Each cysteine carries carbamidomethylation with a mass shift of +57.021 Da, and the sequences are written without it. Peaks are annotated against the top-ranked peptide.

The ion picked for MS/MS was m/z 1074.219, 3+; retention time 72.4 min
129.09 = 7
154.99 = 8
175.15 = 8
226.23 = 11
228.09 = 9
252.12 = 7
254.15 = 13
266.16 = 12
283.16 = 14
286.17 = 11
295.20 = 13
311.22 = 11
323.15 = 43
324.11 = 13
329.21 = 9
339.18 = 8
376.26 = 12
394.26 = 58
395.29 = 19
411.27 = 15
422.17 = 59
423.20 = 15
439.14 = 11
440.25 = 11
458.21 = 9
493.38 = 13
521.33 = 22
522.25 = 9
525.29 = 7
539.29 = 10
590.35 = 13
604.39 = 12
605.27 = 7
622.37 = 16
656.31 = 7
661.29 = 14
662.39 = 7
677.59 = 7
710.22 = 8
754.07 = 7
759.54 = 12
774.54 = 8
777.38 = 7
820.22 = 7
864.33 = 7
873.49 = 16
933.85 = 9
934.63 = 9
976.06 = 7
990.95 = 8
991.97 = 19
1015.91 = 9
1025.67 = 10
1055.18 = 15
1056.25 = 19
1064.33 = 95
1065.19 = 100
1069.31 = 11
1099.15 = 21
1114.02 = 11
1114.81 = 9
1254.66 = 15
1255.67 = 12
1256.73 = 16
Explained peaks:
376.26 → y3
590.35 → y5
661.29 → y6
774.54 → y7
1254.66 → y11
1015.91 → y19++
677.59 → y19+++
1064.33 → y20++
1114.02 → y21++
283.16 → b3
439.14 → b5
129.09 → y1-H2O
1055.18 → y20-H2O++
266.16 → b3-NH3
323.15 → b4-NH3
422.17 → b5-NH3
521.33 → b6-NH3
622.37 → b7-NH3
864.33 → b10-H2O
411.27 → a5
423.20 → b5-NH3 M+1
522.25 → b6-NH3 M+1
662.39 → y6 M+1
1255.67 → y11 M+1
Proposed sequence: QGPGVVTAGDIVPPAGVTVHNPDMHIATLNDK - very likely, 90%
Mods: none; Elemental formula: C140H226N40O45S; Explained intensity: 44%; Bond coverage: 10 of 31; Source protein: DNA-directed RNA polymerase subunit alpha (rpoA, A0QSL8); Protein positions: 100-131

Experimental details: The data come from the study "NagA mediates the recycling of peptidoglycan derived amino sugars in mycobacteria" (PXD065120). Biological source: Mycolicibacterium smegmatis. Proteins were subjected to digestion with trypsin. Acquired on Orbitrap Fusion. Low-resolution MS/MS; allow 0.5 m/z on fragment masses.